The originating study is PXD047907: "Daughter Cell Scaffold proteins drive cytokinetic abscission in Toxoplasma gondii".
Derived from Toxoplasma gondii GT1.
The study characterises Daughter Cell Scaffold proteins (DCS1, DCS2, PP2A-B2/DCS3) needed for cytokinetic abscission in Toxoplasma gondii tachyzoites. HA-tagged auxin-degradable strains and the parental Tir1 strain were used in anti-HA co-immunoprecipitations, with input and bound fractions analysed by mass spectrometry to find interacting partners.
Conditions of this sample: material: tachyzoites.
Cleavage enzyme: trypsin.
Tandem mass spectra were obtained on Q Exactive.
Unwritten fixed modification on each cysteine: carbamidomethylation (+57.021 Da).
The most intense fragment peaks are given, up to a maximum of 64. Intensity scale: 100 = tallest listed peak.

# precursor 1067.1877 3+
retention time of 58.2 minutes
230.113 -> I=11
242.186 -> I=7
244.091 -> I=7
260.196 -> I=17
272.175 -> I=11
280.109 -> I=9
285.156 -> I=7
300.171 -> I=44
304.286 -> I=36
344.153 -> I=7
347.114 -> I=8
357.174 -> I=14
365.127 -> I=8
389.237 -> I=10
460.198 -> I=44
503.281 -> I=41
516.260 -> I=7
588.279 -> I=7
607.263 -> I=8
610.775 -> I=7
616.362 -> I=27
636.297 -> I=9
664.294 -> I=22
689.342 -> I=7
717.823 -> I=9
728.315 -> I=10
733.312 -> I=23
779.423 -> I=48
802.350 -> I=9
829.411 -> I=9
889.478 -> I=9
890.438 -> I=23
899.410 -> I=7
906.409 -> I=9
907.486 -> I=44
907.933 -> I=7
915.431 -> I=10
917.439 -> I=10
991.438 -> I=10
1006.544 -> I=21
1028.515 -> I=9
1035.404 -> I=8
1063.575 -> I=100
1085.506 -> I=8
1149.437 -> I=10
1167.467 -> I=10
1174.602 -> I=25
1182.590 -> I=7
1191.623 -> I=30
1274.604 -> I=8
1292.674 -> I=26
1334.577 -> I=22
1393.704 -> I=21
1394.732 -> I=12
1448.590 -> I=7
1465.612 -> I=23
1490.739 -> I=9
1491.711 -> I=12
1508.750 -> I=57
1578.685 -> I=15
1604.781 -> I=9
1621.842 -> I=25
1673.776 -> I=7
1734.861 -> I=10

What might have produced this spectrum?
IWCFGPETTGANMLIDTTQGVQYLNEIK (99%)

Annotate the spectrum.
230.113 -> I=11 internal TQ
242.186 -> I=7 y(2)-H2O
244.091 -> I=7 internal NE
260.196 -> I=17 y(2)
272.175 -> I=11 a(2)
280.109 -> I=9 n/a
285.156 -> I=7 internal QGV
300.171 -> I=44 b(2)
304.286 -> I=36 n/a
344.153 -> I=7 internal TGAN
347.114 -> I=8 internal WC
357.174 -> I=14 internal LNE
365.127 -> I=8 internal CFG
389.237 -> I=10 y(3)
460.198 -> I=44 b(3)
503.281 -> I=41 y(4)
516.260 -> I=7 n/a
588.279 -> I=7 n/a
607.263 -> I=8 b(4)
610.775 -> I=7 n/a
616.362 -> I=27 y(5)
636.297 -> I=9 a(5)
664.294 -> I=22 b(5)
689.342 -> I=7 n/a
717.823 -> I=9 n/a
728.315 -> I=10 n/a
733.312 -> I=23 n/a
779.423 -> I=48 y(6)
802.350 -> I=9 n/a
829.411 -> I=9 n/a
889.478 -> I=9 y(7)-H2O
890.438 -> I=23 n/a
899.410 -> I=7 n/a
906.409 -> I=9 n/a
907.486 -> I=44 y(7)
907.933 -> I=7 n/a
915.431 -> I=10 n/a
917.439 -> I=10 n/a
991.438 -> I=10 b(8)
1006.544 -> I=21 y(8)
1028.515 -> I=9 n/a
1035.404 -> I=8 n/a
1063.575 -> I=100 y(9)
1085.506 -> I=8 n/a
1149.437 -> I=10 n/a
1167.467 -> I=10 n/a
1174.602 -> I=25 y(10)-NH3
1182.590 -> I=7 n/a
1191.623 -> I=30 y(10)
1274.604 -> I=8 n/a
1292.674 -> I=26 y(11)
1334.577 -> I=22 b(12)
1393.704 -> I=21 y(12)
1394.732 -> I=12 n/a
1448.590 -> I=7 b(13)-NH3
1465.612 -> I=23 b(13)
1490.739 -> I=9 y(13)-H2O
1491.711 -> I=12 y(13)-NH3
1508.750 -> I=57 y(13)
1578.685 -> I=15 b(14)
1604.781 -> I=9 y(14)-NH3
1621.842 -> I=25 y(14)
1673.776 -> I=7 b(15)-H2O
1734.861 -> I=10 n/a

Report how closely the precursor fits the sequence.
The calculated m/z comes out at 1067.1861, for an error of +1.5 ppm.

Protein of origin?
Putative translation elongation factor 2 family protein (TGGT1_205470, A0A125YJ59), residues 623 to 650.